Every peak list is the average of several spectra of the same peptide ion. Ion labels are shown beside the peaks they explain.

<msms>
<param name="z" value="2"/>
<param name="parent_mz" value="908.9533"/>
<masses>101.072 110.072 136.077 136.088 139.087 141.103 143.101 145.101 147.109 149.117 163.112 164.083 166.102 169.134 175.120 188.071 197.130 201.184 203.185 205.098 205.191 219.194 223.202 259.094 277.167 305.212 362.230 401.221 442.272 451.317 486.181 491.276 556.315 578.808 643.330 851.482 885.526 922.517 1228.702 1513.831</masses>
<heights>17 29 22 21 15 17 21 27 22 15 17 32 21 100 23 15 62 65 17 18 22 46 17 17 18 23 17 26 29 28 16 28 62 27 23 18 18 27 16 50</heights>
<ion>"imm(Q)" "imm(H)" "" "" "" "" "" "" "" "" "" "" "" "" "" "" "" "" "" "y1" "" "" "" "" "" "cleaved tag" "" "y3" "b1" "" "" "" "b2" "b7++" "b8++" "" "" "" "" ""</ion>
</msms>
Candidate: [iTRAQ8plex]-HNPFLQDEMPVW (confidence 99%)
PTMs: an iTRAQ 8-plex tag on the N-terminus; Calculated monoisotopic mass: 1815.8921 Da; Backbone bonds with an ion: 6 of 11

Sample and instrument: Source organism: Escherichia coli. Method used for fragmentation: HCD.